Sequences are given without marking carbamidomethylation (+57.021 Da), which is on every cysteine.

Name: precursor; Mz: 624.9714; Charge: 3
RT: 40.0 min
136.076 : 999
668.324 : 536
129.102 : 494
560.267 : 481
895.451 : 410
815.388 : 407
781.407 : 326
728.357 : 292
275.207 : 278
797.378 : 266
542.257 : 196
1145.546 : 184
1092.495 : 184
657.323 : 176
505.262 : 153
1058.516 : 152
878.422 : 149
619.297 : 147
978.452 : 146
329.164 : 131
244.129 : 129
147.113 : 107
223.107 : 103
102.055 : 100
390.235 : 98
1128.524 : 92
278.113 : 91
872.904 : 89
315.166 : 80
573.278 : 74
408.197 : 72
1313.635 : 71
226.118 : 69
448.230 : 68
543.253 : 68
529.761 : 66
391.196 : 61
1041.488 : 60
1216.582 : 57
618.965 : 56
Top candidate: no reliable match
Observed mass: 1871.892 Da

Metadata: Sample conditions: material: tempeh; extract: SDS lysate, S-Trap tryptic peptides. The protease here was trypsin. Spectra were acquired by HCD fragmentation; the instrument was Orbitrap Exploris 480.